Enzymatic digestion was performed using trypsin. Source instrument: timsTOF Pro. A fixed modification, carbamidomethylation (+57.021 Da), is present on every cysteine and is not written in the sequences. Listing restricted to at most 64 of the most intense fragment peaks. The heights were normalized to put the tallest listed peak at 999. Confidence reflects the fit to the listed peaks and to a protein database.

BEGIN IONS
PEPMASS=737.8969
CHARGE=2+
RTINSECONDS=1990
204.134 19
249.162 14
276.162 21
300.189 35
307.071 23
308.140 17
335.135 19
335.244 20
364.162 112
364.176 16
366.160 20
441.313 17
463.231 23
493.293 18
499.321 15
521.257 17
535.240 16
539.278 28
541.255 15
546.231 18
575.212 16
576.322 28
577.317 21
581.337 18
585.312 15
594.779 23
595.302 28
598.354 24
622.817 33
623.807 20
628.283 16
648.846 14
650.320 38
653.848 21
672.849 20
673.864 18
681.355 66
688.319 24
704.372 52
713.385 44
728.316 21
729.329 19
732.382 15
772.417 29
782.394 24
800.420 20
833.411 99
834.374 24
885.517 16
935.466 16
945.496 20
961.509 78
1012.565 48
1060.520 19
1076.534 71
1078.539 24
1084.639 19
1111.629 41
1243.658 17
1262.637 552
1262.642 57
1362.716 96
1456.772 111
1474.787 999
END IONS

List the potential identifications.
LVSVDKEQLVCGK
Assignment confidence: confident, 99%

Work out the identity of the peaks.
204.13 is y2; 364.16 is y3; 463.23 is y4; 576.32 is y5; 704.37 is y6; 833.41 is y7; 961.51 is y8; 1076.53 is y9; 1262.64 is y11; 681.36 is y12++; 300.19 is b3; 1012.57 is b9; 1111.63 is b10; 622.82 is y11-H2O++; 672.85 is y12-NH3++; 1474.79 is p

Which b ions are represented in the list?
b3, b9 and b10.

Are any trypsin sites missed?
1, on the C-terminal side of K6.